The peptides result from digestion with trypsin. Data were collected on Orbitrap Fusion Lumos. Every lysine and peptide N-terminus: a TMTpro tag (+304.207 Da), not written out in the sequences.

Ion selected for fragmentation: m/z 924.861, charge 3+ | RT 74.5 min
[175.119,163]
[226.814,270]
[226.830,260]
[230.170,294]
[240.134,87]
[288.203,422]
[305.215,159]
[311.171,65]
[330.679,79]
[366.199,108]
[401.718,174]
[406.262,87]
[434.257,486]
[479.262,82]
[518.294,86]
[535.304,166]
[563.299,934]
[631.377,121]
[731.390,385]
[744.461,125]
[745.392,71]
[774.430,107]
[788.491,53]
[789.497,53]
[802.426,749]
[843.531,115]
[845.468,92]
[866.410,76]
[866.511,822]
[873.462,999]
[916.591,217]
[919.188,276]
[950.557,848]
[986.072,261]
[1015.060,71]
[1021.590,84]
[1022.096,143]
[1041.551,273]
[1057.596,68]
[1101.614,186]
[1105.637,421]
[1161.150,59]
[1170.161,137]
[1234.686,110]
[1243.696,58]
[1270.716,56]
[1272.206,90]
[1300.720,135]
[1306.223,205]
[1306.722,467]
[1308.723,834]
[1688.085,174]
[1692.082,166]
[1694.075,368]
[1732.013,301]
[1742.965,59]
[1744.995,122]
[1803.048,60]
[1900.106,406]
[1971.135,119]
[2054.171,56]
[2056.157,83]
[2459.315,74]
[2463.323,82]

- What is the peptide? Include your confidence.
  EEPAAAPAPTKEEVLLTEIR
Posterior probability: 99%

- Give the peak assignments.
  {"175.119": "y1", "288.203": "y2", "518.294": "y4", "631.377": "y5", "744.461": "y6", "843.531": "y7", "1101.614": "y9", "1732.013": "y12", "866.511": "y12^2", "1803.048": "y13", "1900.106": "y14", "950.557": "y14^2", "1971.135": "y15", "986.072": "y15^2", "1021.590": "y16^2", "1105.637": "y18^2", "1170.161": "y19^2", "434.257": "b1", "563.299": "b2", "731.390": "b4", "802.426": "b5", "873.462": "b6", "1041.551": "b8", "1015.060": "b14^2", "1161.150": "y19-18^2", "406.262": "a1", "535.304": "a2", "774.430": "a5", "845.468": "a6", "919.188": "p-17^3", "240.134": "internal-PAA", "311.171": "internal-PAAA", "479.262": "internal-PAAAPA", "305.215": "intact tag", "1022.096": "y16^2 13C"}

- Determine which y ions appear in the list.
  y1, y2, y4, y5, y6, y7, y9, y12, y13, y14, y15, y16, y18 and y19.

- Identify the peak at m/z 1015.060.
  m/z 1015.060: b14^2, the first 14 residues (EEPAAAPAPTKEEV), charge 2+.